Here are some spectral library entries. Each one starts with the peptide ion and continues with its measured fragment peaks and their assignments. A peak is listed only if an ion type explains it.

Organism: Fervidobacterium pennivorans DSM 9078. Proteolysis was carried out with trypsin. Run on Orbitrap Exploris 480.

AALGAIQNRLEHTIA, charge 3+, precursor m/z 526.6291
143.081 999 b2
185.127 90 y2-H2O
203.139 170 y2
256.166 97 b3
313.188 78 b4
423.232 119 y4-H2O
441.245 116 y4
532.285 189 y9-H2O++
588.827 143 y10-H2O++
597.834 103 y10++
608.333 578 b7-NH3
624.345 125 y11-H2O++
633.349 112 y11++
652.854 439 y12-H2O++
661.860 550 y12++
709.400 145 y13-H2O++
718.406 157 y13++
1063.569 80 y9-H2O
1081.581 203 y9
Estimated confidence: 0.99

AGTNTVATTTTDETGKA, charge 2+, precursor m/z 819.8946
129.066 47 b2
159.077 26 int(GT)
186.124 120 int(GK)
188.103 27 int(TN-CO)
198.087 85 int(TN-H2O)
212.103 57 b3-H2O
216.098 162 int(TN)
218.150 60 y2
230.114 69 b3
255.110 35 int(GTN-H2O)
273.120 45 int(GTN)
275.172 110 y3
287.172 59 int(TGK)
297.156 56 int(NTV-H2O)
299.136 97 int(TNT-H2O)
315.166 43 int(NTV)
317.146 52 int(TNT)
326.146 106 b4-H2O
344.157 67 b4
376.219 125 y4
427.191 196 b5-H2O
445.202 132 b5
447.175 34 int(TTDE)
487.252 40 y5-H2O
505.262 98 y5
516.274 29 a6
526.262 214 b6-H2O
544.272 59 b6
597.298 55 b7-H2O
620.288 81 y6
721.333 97 y7
811.384 29 precursor-NH3++
822.385 138 y8
923.429 221 y9
1006.474 83 y10-H2O
1024.478 499 y10
1077.498 127 y11-H2O
1095.516 999 y11
1176.573 33 y12-H2O
1194.587 344 y12
1277.625 34 y13-H2O
1295.625 147 y13
1409.675 33 y14
Estimated confidence: 0.99

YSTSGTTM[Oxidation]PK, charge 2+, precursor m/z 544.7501
129.102 169 y1-H2O
130.086 21 y1-NH3
136.076 999 Y immonium
145.060 20 int(SG)
147.113 72 y1
161.092 78 int(ST-CO)
171.076 75 int(ST-H2O)
189.087 51 int(ST)
203.102 13 int(TT)
223.108 325 a2
226.153 58 y2-H2O
233.092 98 b2-H2O
244.166 220 y2
251.102 112 b2
327.203 30 y3-CH4SO
334.141 56 b3-H2O
360.174 52 y7-H2O++
391.202 48 y3
407.156 24 int(GTTM[Oxidation])
410.697 62 y8-H2O++
428.249 20 y4-CH4SO
492.247 48 y4
529.294 30 y5-CH4SO
586.321 100 y6-CH4SO
593.298 61 y5
632.308 22 y6-H2O
650.318 180 y6
673.350 122 y7-CH4SO
719.342 31 y7-H2O
737.350 189 y7
774.400 184 y8-CH4SO
820.390 15 y8-H2O
838.398 180 y8
861.436 97 y9-CH4SO
925.429 133 y9
Estimated confidence: 0.99